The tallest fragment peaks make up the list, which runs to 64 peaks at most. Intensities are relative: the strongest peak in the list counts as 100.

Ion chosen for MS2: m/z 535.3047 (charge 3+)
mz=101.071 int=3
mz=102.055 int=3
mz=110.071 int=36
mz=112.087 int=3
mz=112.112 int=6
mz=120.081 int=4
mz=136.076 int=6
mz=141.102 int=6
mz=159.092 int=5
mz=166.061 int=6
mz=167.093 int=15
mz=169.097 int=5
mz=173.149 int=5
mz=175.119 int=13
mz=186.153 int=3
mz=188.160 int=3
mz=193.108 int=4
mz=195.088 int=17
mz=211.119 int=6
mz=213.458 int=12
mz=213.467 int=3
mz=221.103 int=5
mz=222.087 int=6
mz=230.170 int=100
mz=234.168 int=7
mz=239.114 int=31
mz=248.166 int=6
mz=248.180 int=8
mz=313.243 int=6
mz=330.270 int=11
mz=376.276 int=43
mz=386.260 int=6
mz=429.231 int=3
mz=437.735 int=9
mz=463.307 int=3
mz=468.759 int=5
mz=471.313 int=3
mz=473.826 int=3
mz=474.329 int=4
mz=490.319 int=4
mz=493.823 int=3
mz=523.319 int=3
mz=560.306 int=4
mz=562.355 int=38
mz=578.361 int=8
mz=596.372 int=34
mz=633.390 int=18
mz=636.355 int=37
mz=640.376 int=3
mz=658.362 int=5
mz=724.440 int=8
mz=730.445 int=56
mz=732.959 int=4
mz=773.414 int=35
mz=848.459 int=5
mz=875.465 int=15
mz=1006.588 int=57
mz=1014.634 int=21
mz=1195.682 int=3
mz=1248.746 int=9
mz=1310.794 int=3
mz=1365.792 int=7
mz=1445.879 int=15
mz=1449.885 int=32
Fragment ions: 110.071: immonium H | 136.076: immonium Y | 159.092: immonium W | 211.119: a2 | 221.103: b2-H2O | 230.170: tag ion | 239.114: b2 | 376.276: y1 | 437.735: b5(2+) | 562.355: y2 | 578.361: b3-H2O | 596.372: b3 | 633.390: y3 | 636.355: K(+229.16)YD internal | 730.445: y4 | 773.414: HK(+229.16)YD internal | 1365.792: y7
Top hit: THK(+229.16)YDPAWK(+229.16), 99%
PTMs: a TMT 6/10/11-plex tag on K3 and a TMT 6/10/11-plex tag on K9; Chemical formula: C70[13C]8H116N16[15N]2O18; Precursor mass error: -0.1 ppm; Matched intensity: 56%; Bond coverage: 6 of 8; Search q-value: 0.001; Protein: Gastricsin (PGC, P20142); Species: Homo sapiens; Neutral mass: 1602.892 Da; Residues whose order the peaks leave open: T1-H2, Y4-D5

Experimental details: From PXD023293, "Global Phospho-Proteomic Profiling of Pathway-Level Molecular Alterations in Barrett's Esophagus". Sample species: Homo sapiens. Recorded for this sample: material: esophageal biopsy; multiplexed: Barrett's esophagus, paired adjacent normal and non-Barrett's control biopsies. Digestion of the proteins employed trypsin. Spectrometer: Q Exactive HF-X. Where isotope peaks gave a fragment's charge, it was converted to its singly charged m/z.